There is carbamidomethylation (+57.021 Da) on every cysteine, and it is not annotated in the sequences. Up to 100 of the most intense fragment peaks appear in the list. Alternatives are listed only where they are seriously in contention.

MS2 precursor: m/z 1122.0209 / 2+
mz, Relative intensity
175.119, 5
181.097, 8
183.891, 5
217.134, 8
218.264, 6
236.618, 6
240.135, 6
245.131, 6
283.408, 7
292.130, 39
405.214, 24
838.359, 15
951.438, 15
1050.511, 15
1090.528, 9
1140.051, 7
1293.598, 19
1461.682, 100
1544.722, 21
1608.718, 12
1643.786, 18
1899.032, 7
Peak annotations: y1 at 175.119 | internal LM at 245.131 | b2 at 292.130 | b3 at 405.214 | y7 at 838.359 | y8 at 951.438 | y9 at 1050.511 | y11 at 1293.598 | y13 at 1461.682 | y14-CH4SO at 1544.722 | y14 at 1608.718 | y15-CH4SO at 1643.786
Best hit: YQLMVM(+15.99)PANEVICSGMIDR
Confidence in the match: 95%
Close rivals: none in contention
Mods: oxidation on M6
Chemical formula: C94H155N25O30S4
Theoretical neutral mass: 2242.0255 Da
Matched intensity: 81%
Organism: Flavobacterium johnsoniae
Order not fixed by the main ion series: Y1-Q2, M4-V5, P7-A8, N9-E10, C13-D18

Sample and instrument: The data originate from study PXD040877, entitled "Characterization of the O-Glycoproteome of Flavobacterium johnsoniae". Taxonomy: Flavobacterium johnsoniae UW101. Conditions of this sample: strain: UW101; extract: SDS-PAGE gel bands, trypsin digest. Digestion of the proteins employed trypsin. Note that the instrument was Orbitrap Fusion Lumos.